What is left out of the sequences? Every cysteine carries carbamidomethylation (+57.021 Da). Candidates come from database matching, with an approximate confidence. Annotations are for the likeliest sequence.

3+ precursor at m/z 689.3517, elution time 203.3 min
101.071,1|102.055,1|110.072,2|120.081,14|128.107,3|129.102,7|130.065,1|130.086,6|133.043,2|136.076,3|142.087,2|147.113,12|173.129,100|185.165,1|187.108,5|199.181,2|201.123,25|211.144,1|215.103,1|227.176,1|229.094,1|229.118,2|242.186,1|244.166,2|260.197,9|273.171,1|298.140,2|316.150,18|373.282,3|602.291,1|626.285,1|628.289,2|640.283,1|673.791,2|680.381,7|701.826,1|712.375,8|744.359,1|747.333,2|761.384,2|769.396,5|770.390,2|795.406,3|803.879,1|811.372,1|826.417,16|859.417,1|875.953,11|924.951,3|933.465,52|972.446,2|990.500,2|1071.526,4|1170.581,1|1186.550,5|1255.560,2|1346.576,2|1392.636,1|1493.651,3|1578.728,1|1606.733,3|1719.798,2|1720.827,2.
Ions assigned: 147.113 [y1 +K]; 260.197 [y2 +I]; 373.282 [y3 +L]; 680.381 [y5 +CF]; 795.406 [y6 +D]; 1170.581 [y9 +DFI]; 712.375 [y11^2 +PR]; 769.396 [y12^2 +N]; 826.417 [y13^2 +N]; 875.953 [y14^2 +V]; 933.465 [y15^2 +D]; 201.123 [b2 +SL]; 316.150 [b3 +D]; 129.102 [y1-18]; 130.086 [y1-17]; 242.186 [y2-18]; 924.951 [y15-17^2]; 298.140 [b3-18]; 626.285 [b6-17]; 173.129 [a2]; 187.108 [int. DV-28]; 199.181 [int. LI-28]; 215.103 [int. DV]; 227.176 [int. LI]; 229.094 [int. NN]; 229.118 [int. LD]; 120.081 [immonium F]; 133.043 [immonium C(cam)]
Peptide matches:
1) SLDVNNPRDFIDCFLIK (secure)
Modifications: only the fixed ones
Calculated monoisotopic mass: 2065.0303 Da
Protein: Cytochrome P450 2C8 (CYP2C8, P10632)
Species: Homo sapiens
Measured neutral mass: 2065.033 Da
Residues the ladder does not order: S1-L2, P7-R8, D9-I11, C13-F14

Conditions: Source species: Homo sapiens. Recorded for this sample: method: Q Exactive, LC-MS/MS. MS/MS fragmentation: HCD.